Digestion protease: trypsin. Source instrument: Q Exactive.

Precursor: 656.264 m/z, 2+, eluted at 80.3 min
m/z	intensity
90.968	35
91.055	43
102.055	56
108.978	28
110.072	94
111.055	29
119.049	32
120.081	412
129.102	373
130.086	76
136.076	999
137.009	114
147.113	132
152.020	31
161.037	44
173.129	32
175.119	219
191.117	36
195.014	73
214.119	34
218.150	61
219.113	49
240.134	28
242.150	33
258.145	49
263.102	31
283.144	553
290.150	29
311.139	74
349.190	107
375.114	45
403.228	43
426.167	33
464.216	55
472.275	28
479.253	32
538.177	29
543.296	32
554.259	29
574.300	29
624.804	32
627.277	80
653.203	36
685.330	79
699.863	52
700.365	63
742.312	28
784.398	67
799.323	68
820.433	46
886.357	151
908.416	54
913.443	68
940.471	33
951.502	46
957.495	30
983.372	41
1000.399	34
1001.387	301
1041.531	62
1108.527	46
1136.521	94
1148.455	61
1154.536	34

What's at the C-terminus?
Lysine, i.e. K.

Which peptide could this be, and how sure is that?
1) YFDSGDYN(deam)MAK (prob. 99%)

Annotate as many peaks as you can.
{"y1": 147.113, "y2": 218.150, "y3": 349.190, "y4": 464.216, "y5": 627.277, "y6": 742.312, "y7": 799.323, "y8": 886.357, "y9": 1001.387, "y10": 1148.455, "b2": 311.139, "b3": 426.167, "y1-H2O": 129.102, "y1-NH3": 130.086, "y9-H2O": 983.372, "a2": 283.144, "FD internal": 263.102, "DSGD internal": 375.114, "Imm-F": 120.081, "Imm-Y": 136.076}

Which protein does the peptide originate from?
Alpha-endosulfine (Ensa, P60841, Rattus norvegicus), residues 64 to 74; the same sequence is also encoded elsewhere (other genes: 6).

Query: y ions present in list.
y1, y2, y3, y4, y5, y6, y7, y8, y9 and y10.